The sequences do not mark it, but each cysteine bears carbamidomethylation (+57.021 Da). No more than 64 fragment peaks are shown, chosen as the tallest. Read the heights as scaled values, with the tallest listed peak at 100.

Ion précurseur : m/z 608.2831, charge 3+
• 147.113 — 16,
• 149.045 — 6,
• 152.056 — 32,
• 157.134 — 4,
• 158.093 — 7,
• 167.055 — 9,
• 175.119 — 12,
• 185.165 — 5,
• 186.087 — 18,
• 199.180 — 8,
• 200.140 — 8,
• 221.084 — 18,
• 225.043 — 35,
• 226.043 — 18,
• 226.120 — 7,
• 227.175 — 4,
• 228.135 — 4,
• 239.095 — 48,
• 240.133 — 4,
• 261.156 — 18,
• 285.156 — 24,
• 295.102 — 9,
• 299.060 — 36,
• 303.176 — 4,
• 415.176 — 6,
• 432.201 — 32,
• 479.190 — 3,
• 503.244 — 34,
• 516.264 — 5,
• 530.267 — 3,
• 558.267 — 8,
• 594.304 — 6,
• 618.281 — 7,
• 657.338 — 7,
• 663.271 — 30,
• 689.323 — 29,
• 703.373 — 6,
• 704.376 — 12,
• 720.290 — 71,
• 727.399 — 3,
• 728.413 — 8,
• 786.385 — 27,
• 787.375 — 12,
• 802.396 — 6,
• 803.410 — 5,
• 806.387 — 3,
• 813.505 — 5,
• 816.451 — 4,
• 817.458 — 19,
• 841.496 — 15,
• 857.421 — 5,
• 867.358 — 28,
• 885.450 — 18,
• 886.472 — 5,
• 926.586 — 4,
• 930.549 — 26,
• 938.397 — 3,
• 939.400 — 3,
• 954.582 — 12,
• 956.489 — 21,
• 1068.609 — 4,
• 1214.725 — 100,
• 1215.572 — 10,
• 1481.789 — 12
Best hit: YASHVVEVAFGCAPCR
Assignment confidence: 0.99
Other candidates: none close
Modified residues: only the fixed ones
Source protein: PUM-HD domain-containing protein (puf-11, Q8IU00)
Residues: 394-409
Taxon: Caenorhabditis elegans
Order not fixed by the main ion series: Y1-V5, P14-C15
Fragment annotation:
• 147.113 — 16 ?,
• 149.045 — 6 ?,
• 152.056 — 32 ?,
• 157.134 — 4 ?,
• 158.093 — 7 y_1-NH3,
• 167.055 — 9 ?,
• 175.119 — 12 y_1,
• 185.165 — 5 ?,
• 186.087 — 18 ?,
• 199.180 — 8 ?,
• 200.140 — 8 ?,
• 221.084 — 18 ?,
• 225.043 — 35 ?,
• 226.043 — 18 ?,
• 226.120 — 7 ?,
• 227.175 — 4 ?,
• 228.135 — 4 ?,
• 239.095 — 48 ?,
• 240.133 — 4 ?,
• 261.156 — 18 ?,
• 285.156 — 24 ?,
• 295.102 — 9 ?,
• 299.060 — 36 ?,
• 303.176 — 4 ?,
• 415.176 — 6 y_3-NH3,
• 432.201 — 32 y_3,
• 479.190 — 3 ?,
• 503.244 — 34 y_4,
• 516.264 — 5 ?,
• 530.267 — 3 ?,
• 558.267 — 8 b_5,
• 594.304 — 6 ?,
• 618.281 — 7 ?,
• 657.338 — 7 b_6,
• 663.271 — 30 y_5,
• 689.323 — 29 ?,
• 703.373 — 6 ?,
• 704.376 — 12 ?,
• 720.290 — 71 y_6,
• 727.399 — 3 ?,
• 728.413 — 8 ?,
• 786.385 — 27 b_7,
• 787.375 — 12 ?,
• 802.396 — 6 ?,
• 803.410 — 5 ?,
• 806.387 — 3 ?,
• 813.505 — 5 ?,
• 816.451 — 4 ?,
• 817.458 — 19 ?,
• 841.496 — 15 ?,
• 857.421 — 5 ?,
• 867.358 — 28 y_7,
• 885.450 — 18 b_8,
• 886.472 — 5 ?,
• 926.586 — 4 ?,
• 930.549 — 26 ?,
• 938.397 — 3 y_8,
• 939.400 — 3 y_8 M+1,
• 954.582 — 12 ?,
• 956.489 — 21 b_9,
• 1068.609 — 4 ?,
• 1214.725 — 100 ?,
• 1215.572 — 10 ?,
• 1481.789 — 12 ?

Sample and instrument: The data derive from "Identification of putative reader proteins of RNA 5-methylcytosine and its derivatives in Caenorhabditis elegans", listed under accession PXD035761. Species: Caenorhabditis elegans. Experimental condition: material: whole worm lysate, RNA bait pulldown; time: gravid adult; medium: NGM plates with E. coli HB101. Digested with trypsin. Tandem mass spectra were obtained on Q Exactive. Peaks come from MaxQuant's processed lists, in which most multiply charged fragments are given as 1+.